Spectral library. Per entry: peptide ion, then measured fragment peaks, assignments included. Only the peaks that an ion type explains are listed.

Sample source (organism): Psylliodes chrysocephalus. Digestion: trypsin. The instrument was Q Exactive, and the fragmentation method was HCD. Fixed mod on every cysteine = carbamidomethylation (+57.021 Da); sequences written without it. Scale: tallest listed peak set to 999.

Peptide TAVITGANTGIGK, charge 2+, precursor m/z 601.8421
84.081	111	immonium K-NH3
86.097	268	immonium L/I
129.103	194	y1-H2O
130.086	96	y1-NH3
145.097	295	a2
147.113	138	y1
173.092	999	b2
185.165	238	internal VI-CO
204.134	169	y2
213.160	113	internal VI
215.139	116	internal IT
228.135	95	internal GIG
272.160	843	b3
314.209	102	internal VIT
374.241	97	y4
717.389	472	y8
818.436	928	y9
931.522	453	y10
1030.596	95	y11
Posterior probability: 99%

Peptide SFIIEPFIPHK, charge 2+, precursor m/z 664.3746
110.072	117	immonium H
120.081	210	immonium F
129.102	176	y1-H2O
147.113	83	y1
199.180	173	internal II-CO
207.113	555	a2
227.175	138	internal II
233.165	141	internal FI-CO
235.106	788	b2
243.132	76	internal IE
245.129	63	internal PF
261.160	126	internal FI
284.171	75	y2
348.192	511	b3
363.214	141	y3-H2O
369.717	80	y6++
381.224	999	y3
461.276	75	b4
494.307	68	y4
738.431	528	y6
849.461	147	y7-H2O
867.473	163	y7
980.556	218	y8
1093.640	68	y9
Posterior probability: 99%